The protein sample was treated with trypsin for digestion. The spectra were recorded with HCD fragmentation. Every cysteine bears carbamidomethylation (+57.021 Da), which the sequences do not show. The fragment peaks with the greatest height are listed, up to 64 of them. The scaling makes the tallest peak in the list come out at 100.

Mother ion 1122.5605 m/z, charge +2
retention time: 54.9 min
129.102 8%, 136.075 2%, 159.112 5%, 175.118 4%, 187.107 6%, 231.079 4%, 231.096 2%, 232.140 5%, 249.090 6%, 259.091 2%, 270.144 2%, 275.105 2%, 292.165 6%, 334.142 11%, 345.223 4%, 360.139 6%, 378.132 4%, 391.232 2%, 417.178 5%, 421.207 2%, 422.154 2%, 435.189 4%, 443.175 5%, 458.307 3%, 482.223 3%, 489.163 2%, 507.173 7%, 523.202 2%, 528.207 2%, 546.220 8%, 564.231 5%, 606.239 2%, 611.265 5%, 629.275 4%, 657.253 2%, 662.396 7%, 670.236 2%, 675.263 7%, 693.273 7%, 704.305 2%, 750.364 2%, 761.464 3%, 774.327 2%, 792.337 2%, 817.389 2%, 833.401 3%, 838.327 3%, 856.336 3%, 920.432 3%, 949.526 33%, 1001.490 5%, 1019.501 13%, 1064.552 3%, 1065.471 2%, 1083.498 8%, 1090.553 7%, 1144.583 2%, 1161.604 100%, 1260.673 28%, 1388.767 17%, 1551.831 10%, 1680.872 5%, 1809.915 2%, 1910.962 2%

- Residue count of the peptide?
  20 residues long.

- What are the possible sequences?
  {"SVM[Oxidation]TEEYKVPDGMVGFIIGR": "99%"}

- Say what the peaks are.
  136.075 is Y immonium; 159.112 is a2; 175.118 is y1; 187.107 is b2; 231.079 is int(M[Oxidation]T-H2O); 231.096 is int(TE); 232.140 is y2; 249.090 is int(M[Oxidation]T); 259.091 is int(EE); 270.144 is b3-CH4SO; 292.165 is int(YK); 334.142 is b3; 345.223 is y3; 360.139 is int(TEE); 378.132 is int(M[Oxidation]TE); 391.232 is int(YKV); 417.178 is b4-H2O; 421.207 is int(EYK); 422.154 is int(EEY); 435.189 is b4; 458.307 is y4; 507.173 is int(M[Oxidation]TEE); 523.202 is int(TEEY); 546.220 is b5-H2O; 564.231 is b5; 629.275 is b6-CH4SO; 662.396 is y6; 675.263 is b6-H2O; 693.273 is b6; 761.464 is y7; 792.337 is b7-CH4SO; 838.327 is b7-H2O; 856.336 is b7; 920.432 is b8-CH4SO; 949.526 is y9; 1019.501 is b9-CH4SO; 1064.552 is y10; 1083.498 is b9; 1090.553 is precursor-CH4SO++; 1144.583 is y11-NH3; 1161.604 is y11; 1260.673 is y12; 1388.767 is y13; 1551.831 is y14; 1680.872 is y15; 1809.915 is y16; 1910.962 is y17

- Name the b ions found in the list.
  b2, b3, b4, b5, b6, b7 and b9.